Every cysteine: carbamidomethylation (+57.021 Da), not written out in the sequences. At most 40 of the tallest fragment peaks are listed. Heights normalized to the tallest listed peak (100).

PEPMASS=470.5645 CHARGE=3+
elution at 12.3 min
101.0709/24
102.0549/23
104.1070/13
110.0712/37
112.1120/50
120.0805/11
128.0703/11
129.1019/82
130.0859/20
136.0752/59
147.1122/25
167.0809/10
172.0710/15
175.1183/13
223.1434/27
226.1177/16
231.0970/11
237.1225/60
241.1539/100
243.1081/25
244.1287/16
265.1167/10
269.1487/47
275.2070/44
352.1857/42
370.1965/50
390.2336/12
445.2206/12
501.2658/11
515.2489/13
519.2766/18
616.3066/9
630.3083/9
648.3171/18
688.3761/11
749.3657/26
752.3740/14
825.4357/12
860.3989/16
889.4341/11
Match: [+26.0157]-ELTYQTEEDKK (90%)
Modified residues: an acetaldehyde adduct on the N-terminus | Cleavages seen: 8 of 10 | Taxon: Mus musculus | Order not shown by the fragments: E1-L2, Y4-Q5
Annotation: 101.07 imm(Q); 102.05 imm(E); 128.07 a1; 129.10 y1-H2O; 130.09 y1-NH3; 136.08 imm(Y); 147.11 y1; 231.10 TE internal; 237.12 TY-CO internal; 241.15 a2; 244.13 DK internal; 265.12 TY internal; 269.15 b2; 275.21 y2; 352.19 b3-H2O; 370.20 b3; 390.23 y3; 501.27 y4-H2O; 515.25 b4-H2O; 519.28 y4; 630.31 y5-H2O; 648.32 y5; 749.37 y6; 860.40 y7-NH3

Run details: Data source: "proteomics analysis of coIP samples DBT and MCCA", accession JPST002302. Sampled organism(s): Mus musculus. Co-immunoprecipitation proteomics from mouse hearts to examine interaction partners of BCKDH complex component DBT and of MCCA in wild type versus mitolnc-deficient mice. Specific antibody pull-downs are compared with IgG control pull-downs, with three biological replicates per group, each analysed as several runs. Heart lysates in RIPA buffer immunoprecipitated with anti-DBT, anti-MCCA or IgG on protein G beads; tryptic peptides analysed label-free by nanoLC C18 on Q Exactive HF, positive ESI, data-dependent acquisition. The sample: genotype: wild type; treatment: anti-MCCA antibody pull-down. The peptides come from proteins digested with trypsin. Fragmentation method: HCD.